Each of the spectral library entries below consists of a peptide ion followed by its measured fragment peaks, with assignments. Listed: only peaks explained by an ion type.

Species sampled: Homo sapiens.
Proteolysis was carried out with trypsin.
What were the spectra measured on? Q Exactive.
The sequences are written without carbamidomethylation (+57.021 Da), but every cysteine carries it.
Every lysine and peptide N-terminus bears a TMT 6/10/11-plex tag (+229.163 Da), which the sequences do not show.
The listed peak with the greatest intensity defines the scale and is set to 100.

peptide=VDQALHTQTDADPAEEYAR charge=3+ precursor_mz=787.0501
#1 m=110.071 i=85 <immonium H>
#2 m=136.075 i=7 <immonium Y>
#3 m=141.102 i=4 <internal PA-CO>
#4 m=158.092 i=4 <y1-NH3>
#5 m=169.097 i=6 <internal PA>
#6 m=175.119 i=17 <y1>
#7 m=221.103 i=6 <internal HT-H2O>
#8 m=230.113 i=5 <internal TQ>
#9 m=230.170 i=16 <whole tag>
#10 m=239.113 i=7 <internal HT>
#11 m=298.139 i=9 <internal PAE>
#12 m=301.243 i=5 <a1>
#13 m=329.238 i=7 <b1>
#14 m=409.218 i=9 <y3>
#15 m=427.181 i=8 <internal PAEE>
#16 m=444.264 i=30 <b2>
#17 m=447.255 i=6 <b6++>
#18 m=488.773 i=5 <b7-H2O++>
#19 m=497.778 i=4 <b7++>
#20 m=538.261 i=11 <y4>
#21 m=544.328 i=6 <a3>
#22 m=572.323 i=40 <b3>
#23 m=590.245 i=3 <internal PAEEY>
#24 m=615.365 i=18 <a4>
#25 m=643.359 i=78 <b4>
#26 m=667.303 i=3 <y5>
#27 m=728.448 i=17 <a5>
#28 m=738.337 i=4 <y6>
#29 m=753.870 i=4 <b12-H2O++>
#30 m=756.443 i=57 <b5>
#31 m=818.366 i=7 <y7-NH3>
#32 m=835.392 i=100 <y7>
#33 m=893.502 i=4 <b6>
#34 m=1021.456 i=8 <y9>
#35 m=1136.481 i=4 <y10>
#36 m=1237.530 i=4 <y11>
Certainty: high

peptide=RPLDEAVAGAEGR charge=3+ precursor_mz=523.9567
#1 m=112.087 i=11 <immonium R-NH3>
#2 m=158.092 i=26 <y1-NH3>
#3 m=175.119 i=43 <y1>
#4 m=215.113 i=11 <y2-NH3>
#5 m=230.170 i=100 <whole tag>
#6 m=232.140 i=28 <y2>
#7 m=356.221 i=30 <b4++>
#8 m=420.742 i=14 <b5++>
#9 m=456.261 i=11 <b6++>
#10 m=489.241 i=18 <y5>
#11 m=560.278 i=31 <y6>
#12 m=579.381 i=8 <b3-NH3>
#13 m=659.348 i=8 <y7>
#14 m=694.407 i=17 <b4-NH3>
#15 m=711.433 i=10 <b4>
#16 m=823.449 i=9 <b5-NH3>
#17 m=859.426 i=8 <y9>
#18 m=911.514 i=8 <b6>
Certainty: high